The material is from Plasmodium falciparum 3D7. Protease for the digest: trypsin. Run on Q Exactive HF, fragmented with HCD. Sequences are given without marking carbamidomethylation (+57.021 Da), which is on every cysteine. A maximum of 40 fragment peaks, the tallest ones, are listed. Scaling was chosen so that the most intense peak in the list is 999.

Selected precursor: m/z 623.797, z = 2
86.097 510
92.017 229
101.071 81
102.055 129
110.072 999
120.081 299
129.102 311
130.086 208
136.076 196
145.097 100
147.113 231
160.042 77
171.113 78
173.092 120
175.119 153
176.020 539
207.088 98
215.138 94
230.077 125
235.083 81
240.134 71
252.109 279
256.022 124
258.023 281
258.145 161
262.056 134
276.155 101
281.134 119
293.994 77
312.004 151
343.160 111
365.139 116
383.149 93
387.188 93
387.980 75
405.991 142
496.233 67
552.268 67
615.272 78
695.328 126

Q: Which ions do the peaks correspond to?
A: 147.11 = y1+ +K, 276.16 = y2+ +E, 552.27 = y4+ +FE, 252.11 = b2+ +HN, 383.15 = b3+ +M, 496.23 = b4+ +L, 695.33 = b6+ +QA, 129.10 = y1-H2O+, 130.09 = y1-NH3+, 258.15 = y2-H2O+, 387.19 = y3-H2O+, 235.08 = b2-NH3+, 365.14 = b3-H2O+, 86.10 = imm L/I, 101.07 = imm Q, 102.06 = imm E, 110.07 = imm H, 120.08 = imm F

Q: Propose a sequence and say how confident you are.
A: HNMLQAFEEK 99%

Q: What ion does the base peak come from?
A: The identity of the m/z 110.072 peak is imm H: the immonium ion of histidine.

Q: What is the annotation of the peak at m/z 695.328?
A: What appears at m/z 695.328 is b6+, namely the first 6 residues (HNMLQA), charge 1+.

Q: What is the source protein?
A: Plasmodium RESA N-terminal domain-containing protein (PF3D7_1401600, Q8IM73), residues 300 to 309.